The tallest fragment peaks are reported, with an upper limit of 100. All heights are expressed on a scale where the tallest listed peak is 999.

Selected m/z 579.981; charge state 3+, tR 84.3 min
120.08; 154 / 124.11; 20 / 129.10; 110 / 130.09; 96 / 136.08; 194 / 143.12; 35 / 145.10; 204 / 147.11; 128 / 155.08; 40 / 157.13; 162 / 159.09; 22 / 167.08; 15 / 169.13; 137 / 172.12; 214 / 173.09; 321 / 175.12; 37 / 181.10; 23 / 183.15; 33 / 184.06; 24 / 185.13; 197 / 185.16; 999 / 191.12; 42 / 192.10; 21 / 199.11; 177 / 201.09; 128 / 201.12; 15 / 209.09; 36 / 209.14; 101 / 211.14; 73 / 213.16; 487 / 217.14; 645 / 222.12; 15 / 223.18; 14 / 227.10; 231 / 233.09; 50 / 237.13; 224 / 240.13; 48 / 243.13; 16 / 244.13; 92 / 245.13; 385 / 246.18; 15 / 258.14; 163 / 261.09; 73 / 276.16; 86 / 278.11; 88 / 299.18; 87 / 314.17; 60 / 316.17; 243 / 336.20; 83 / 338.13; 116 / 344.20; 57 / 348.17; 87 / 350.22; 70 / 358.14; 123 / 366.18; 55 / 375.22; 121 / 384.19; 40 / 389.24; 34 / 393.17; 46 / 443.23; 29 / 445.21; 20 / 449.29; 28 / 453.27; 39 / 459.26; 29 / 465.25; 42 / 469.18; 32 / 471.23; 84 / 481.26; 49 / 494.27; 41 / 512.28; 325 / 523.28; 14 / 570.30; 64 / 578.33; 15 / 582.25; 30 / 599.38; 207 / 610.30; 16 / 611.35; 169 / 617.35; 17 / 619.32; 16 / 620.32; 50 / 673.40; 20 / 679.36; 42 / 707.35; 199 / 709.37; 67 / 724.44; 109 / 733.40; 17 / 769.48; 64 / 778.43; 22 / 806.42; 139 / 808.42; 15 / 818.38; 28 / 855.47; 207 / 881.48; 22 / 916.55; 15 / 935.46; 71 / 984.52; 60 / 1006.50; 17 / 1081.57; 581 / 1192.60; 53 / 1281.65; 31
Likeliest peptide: VLMLAEPEMLVHVEK [very high]
Modifications: none
Chemical formula: C78H132N18O22S2
Theoretical neutral mass: 1736.9205 Da
Intensity explained: 47%
Bond coverage: 12 of 14
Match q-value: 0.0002
Source protein: HAD hydrolase, IIB family protein (BG04_4363, A0A0B6AKI7)
Residues: 152-166
Protein's organism: Priestia megaterium
What each peak is:
- y1 +K, 147.11
- y2 +E, 276.16
- y3 +V, 375.22
- y4 +H, 512.28
- y5 +V, 611.35
- y6 +L, 724.44
- y7 +M, 855.47
- y8 +E, 984.52
- y9 +P, 1081.57
- y11 +AE, 1281.65
- b2 +VL, 213.16
- b3 +M, 344.20
- y1-H2O, 129.10
- y1-NH3, 130.09
- y2-H2O, 258.14
- y4-H2O, 494.27
- y10-H2O, 1192.60
- a2, 185.16
- int(LAE), 314.17
- int(MLA), 316.17
- int(VHV), 336.20
- int(HVE-H2O), 348.17
- int(LVH), 350.22
- int(PEM), 358.14
- int(HVE), 366.18
- int(MLAE), 445.21
- int(LVHV), 449.29
- int(VHVE), 465.25
- int(PEML), 471.23
- int(MLVH), 481.26
- int(PEMLV), 570.30
- int(PEMLVH), 707.35

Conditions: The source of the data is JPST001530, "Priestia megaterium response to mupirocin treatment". The sample was sourced from Priestia megaterium NBRC 15308 = ATCC 14581. The protease used was trypsin. The mass spectrometer used for acquisition was Q Exactive.